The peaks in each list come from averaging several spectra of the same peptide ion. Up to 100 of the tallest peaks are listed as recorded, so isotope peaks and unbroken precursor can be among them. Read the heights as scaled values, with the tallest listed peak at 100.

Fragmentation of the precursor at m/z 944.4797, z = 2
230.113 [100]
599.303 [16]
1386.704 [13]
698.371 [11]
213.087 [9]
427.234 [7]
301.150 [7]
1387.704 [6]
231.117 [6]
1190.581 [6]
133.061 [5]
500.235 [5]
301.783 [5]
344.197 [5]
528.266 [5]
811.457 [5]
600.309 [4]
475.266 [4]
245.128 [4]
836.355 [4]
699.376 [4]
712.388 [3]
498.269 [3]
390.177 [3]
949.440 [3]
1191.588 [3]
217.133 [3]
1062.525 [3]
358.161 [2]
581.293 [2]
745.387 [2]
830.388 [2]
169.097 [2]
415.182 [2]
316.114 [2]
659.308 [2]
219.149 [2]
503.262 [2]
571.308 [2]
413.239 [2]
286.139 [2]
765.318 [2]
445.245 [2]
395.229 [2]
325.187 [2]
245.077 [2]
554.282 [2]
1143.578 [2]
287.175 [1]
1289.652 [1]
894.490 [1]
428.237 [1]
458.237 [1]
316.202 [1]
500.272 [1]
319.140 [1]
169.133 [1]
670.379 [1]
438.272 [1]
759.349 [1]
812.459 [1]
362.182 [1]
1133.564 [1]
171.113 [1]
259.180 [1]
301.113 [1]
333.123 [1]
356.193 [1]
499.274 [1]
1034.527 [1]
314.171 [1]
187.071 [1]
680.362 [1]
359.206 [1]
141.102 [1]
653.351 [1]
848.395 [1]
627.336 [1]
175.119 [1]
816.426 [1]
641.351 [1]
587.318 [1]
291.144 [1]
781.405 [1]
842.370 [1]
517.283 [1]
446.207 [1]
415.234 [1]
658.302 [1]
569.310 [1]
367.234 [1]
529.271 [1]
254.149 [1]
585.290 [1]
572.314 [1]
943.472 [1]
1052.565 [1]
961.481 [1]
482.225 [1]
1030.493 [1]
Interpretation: VADELAVITC[Carbamidomethyl]APFVTAPN (prob. 0.99)
Mods: carbamidomethylation on C10; Formula: C84H134N20O27S; Calculated mass: 1886.9448 Da; Explained intensity: 68%; Source protein: Fumarate hydratase class II (fumC, P05042); Position in protein: 246-263
Ion assignments:
133.061  y1
141.102  int AP-28
169.097  int AP
171.113  b2
187.071  int AD
213.087  y2-17
217.133  int PF-28
230.113  y2
231.117  y2 iso1
245.077  int DE
245.128  int PF
286.139  b3
301.150  y3
314.171  int ELA
316.114  int ADE
333.123  int TC[Carbamidomethyl]A
344.197  int PFV
358.161  int DEL
413.239  int ELAV
415.182  b4
415.234  int APFV
445.245  int PFVT
446.207  int ITC[Carbamidomethyl]A
500.272  a5
528.266  b5
529.271  b5 iso1
571.308  a6
572.314  a6 iso1
581.293  b6-18
599.303  b6
600.309  b6 iso1
670.379  a7
680.362  b7-18
698.371  b7
699.376  b7 iso1
745.387  y7
811.457  b8
812.459  b8 iso1
816.426  y8
894.490  b9-18
1143.578  b11
1190.581  y11
1191.588  y11 iso1
1289.652  y12

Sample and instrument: The sample material stems from Escherichia coli. Fragmentation: HCD.